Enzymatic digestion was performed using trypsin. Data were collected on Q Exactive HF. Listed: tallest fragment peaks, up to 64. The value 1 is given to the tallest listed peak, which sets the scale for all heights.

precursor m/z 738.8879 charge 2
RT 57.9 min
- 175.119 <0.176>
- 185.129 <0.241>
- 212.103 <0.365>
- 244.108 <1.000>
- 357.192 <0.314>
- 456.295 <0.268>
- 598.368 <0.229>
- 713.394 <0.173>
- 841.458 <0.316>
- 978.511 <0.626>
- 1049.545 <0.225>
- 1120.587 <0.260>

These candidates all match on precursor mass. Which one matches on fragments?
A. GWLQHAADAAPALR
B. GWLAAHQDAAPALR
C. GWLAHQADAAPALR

Choice B, GWLAAHQDAAPALR. Matched b and y ions: 7 for A, 10 for B and 8 for C.

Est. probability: 0.99
Matched peaks:
| m/z | ion |
|---|---|
| 175.119 | y1 |
| 185.129 | int LA |
| 244.108 | b2 |
| 357.192 | b3 |
| 456.295 | y4 |
| 598.368 | y6 |
| 713.394 | y7 |
| 841.458 | y8 |
| 978.511 | y9 |
| 1049.545 | y10 |
| 1120.587 | y11 |